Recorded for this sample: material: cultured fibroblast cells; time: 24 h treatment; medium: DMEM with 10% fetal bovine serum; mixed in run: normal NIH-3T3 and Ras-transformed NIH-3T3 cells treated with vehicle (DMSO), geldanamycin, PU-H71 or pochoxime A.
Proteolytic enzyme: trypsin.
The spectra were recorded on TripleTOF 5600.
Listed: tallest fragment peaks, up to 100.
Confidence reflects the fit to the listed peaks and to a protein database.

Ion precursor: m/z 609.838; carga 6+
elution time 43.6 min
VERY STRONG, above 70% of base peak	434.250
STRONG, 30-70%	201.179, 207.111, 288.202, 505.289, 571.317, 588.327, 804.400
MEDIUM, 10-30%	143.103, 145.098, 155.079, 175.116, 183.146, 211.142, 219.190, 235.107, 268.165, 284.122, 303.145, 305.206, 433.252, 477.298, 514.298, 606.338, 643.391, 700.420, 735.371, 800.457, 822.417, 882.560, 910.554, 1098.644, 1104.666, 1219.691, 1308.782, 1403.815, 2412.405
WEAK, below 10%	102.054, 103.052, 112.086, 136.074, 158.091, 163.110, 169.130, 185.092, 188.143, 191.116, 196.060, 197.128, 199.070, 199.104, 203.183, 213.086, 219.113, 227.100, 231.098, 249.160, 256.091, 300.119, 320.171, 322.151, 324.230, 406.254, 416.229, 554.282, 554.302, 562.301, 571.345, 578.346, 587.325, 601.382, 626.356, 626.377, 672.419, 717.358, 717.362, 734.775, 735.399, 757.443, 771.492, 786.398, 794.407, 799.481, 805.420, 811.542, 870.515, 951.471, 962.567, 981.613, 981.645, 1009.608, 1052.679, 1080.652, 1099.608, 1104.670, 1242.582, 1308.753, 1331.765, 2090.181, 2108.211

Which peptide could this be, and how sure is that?
  (+304.21)-EATESFASDPILYRPVAVALDTK(+304.21)GPEIR: firm

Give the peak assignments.
102.054	Imm-E
112.086	Imm-R-NH3
136.074	Imm-Y
155.079	int GP
158.091	y1-NH3
175.116	y1
185.092	int DP-CO
191.116	int FA-CO
197.128	int PV
207.111	int SF-CO
211.142	int PI
213.086	int DP
219.113	int FA
227.100	int PE
231.098	int TE
235.107	int SF
268.165	int PVA
284.122	int GPE
288.202	y2
300.119	int SDP
320.171	int YR
406.254	a1
433.252	int LYR
434.250	b1
477.298	a2
505.289	b2
514.298	y4
554.302	y5-NH3
571.317	y5
578.346	a3
588.327	b3-H2O
606.338	b3
643.391	int PILYR
717.362	b4-H2O
734.775	y17(3+)
735.371	b4
804.400	b5-H2O
822.417	b5
951.471	b6-H2O
1104.670	y7
1219.691	y8
1242.582	b9
1403.815	y10
2412.405	y19

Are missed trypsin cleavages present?
missed=1; after K23.